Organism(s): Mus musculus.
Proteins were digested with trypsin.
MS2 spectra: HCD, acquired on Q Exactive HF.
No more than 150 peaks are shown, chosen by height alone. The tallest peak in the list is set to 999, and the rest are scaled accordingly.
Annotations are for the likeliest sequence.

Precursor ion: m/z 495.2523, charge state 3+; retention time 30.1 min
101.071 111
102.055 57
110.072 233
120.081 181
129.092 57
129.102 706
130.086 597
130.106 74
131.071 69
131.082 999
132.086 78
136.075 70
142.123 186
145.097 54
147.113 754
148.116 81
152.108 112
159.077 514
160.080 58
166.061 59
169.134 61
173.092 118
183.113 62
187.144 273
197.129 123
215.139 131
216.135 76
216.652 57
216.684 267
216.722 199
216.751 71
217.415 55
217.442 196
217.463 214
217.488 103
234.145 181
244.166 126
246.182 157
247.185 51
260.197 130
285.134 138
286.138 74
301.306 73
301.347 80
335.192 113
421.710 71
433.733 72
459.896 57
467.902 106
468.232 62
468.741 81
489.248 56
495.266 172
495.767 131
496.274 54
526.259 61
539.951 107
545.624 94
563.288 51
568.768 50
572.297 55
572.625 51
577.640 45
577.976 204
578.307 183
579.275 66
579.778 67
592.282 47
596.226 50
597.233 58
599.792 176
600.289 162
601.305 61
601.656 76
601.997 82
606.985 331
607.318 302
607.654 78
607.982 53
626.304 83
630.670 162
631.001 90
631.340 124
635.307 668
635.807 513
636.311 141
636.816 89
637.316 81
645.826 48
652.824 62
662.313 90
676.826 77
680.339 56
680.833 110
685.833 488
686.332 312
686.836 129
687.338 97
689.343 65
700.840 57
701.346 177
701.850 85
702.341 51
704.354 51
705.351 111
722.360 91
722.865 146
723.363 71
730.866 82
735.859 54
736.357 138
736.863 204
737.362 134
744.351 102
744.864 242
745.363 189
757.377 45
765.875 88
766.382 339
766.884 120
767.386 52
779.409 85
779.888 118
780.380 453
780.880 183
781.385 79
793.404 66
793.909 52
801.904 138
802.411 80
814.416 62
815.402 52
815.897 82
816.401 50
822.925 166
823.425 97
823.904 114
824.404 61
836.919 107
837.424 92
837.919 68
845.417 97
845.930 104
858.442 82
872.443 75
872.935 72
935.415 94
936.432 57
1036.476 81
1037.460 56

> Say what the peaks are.
147.113 (y1 +K) | 234.145 (y2 +S) | 335.192 (y3 +T) | 780.380 (y7) | 468.741 (y8^2 +R) | 526.259 (y9^2 +D) | 599.792 (y10^2 +F) | 635.307 (y11^2 +A) | 685.833 (y12^2 +T) | 215.139 (b2 +LT) | 129.102 (y1-H2O) | 130.086 (y1-NH3) | 216.135 (y2-H2O) | 626.304 (y11-H2O^2) | 676.826 (y12-H2O^2) | 197.129 (b2-H2O) | 187.144 (a2) | 489.248 (parent-H2O^3) | 102.055 (imm E) | 120.081 (imm F) | 130.106 (y1-H2O 13C) | 148.116 (y1 13C) | 600.289 (y10^2 13C) | 635.807 (y11^2 13C) | 636.311 (y11^2 13C2) | 636.816 (y11^2 13C3) | 686.332 (y12^2 13C) | 686.836 (y12^2 13C2) | 687.338 (y12^2 13C3) | 781.385 (y7 13C)

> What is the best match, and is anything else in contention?
LTAFDRTNTETSK
Match probability: 0.99

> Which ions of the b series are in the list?
b2.

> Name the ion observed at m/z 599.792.
m/z 599.792, ion y10^2, the last 10 residues (FDRTNTETSK), charge 2+.